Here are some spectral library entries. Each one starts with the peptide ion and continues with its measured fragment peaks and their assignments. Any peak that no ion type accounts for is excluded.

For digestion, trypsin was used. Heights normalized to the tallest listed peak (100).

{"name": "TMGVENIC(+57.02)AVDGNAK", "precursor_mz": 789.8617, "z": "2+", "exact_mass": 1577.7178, "ms2": [[290.115,7,"b3"],[389.190,4,"b4"],[504.243,7,"y5"],[518.230,11,"b5"],[603.309,3,"y6"],[615.239,4,"b6-NH3"],[632.271,8,"b6"],[674.344,10,"y7"],[728.328,9,"b7-NH3"],[745.356,13,"b7"],[834.373,33,"y8"],[947.455,3,"y9"],[1061.508,10,"y10"],[1190.543,15,"y11"],[1477.706,11,"y14"],[1578.720,100,"prec"]]}
How sure: confident

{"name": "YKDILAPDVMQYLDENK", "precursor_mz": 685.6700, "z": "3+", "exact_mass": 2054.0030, "ms2": [[342.202,11,"int DIL"],[505.220,49,"y4"],[520.270,21,"b4"],[570.272,6,"y9++"],[571.248,9,"int PDVMQ"],[618.304,71,"y5"],[633.360,17,"b5"],[667.798,9,"y11-NH3++"],[704.394,61,"b6"],[781.368,73,"y6"],[909.427,79,"y7"],[916.476,25,"b8"],[1015.543,53,"b9"],[1040.473,13,"y8"],[1146.594,17,"b10"],[1274.632,22,"b11"],[1351.613,100,"y11"],[1422.654,28,"y12"],[1437.709,10,"b12"],[2054.994,28,"prec"]]}
How sure: confident